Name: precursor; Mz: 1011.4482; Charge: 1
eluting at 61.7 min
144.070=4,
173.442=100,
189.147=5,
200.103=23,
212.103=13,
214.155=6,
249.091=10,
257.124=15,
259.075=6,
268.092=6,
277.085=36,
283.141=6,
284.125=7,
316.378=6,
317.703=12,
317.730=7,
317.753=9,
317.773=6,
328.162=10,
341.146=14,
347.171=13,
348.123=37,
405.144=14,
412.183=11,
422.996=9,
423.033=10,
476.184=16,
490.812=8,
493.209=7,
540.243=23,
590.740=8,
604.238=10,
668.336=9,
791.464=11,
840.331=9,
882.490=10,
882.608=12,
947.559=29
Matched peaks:
b2+ +M[+15.9949]E: 277.085
b3+ +A: 348.123
b4+ +G: 405.144
b5+ +A: 476.184
b6+ +Q: 604.238
b3-CH4SO+: 284.125
b4-CH4SO+: 341.146
b5-CH4SO+: 412.183
b6-CH4SO+: 540.243
a2+: 249.091
int(AGA): 200.103
int(GAQ): 257.124
int(AGAQ): 328.162
Assignment: M[+15.9949]EAGAQIEF (0.99)
Chemical formula: C43H66N10O16S; Calculated mass: 1010.4379 Da; Cleavages seen: 5 of 8; Taxon: Homo sapiens; Precursor neutral mass: 1010.441 Da; Residues the ladder does not order: M1-E2, I7-F9

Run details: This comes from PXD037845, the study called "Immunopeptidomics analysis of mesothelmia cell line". organism=Homo sapiens. No protease was used to prepare these peptides. Measurements were performed with Orbitrap Fusion as the instrument.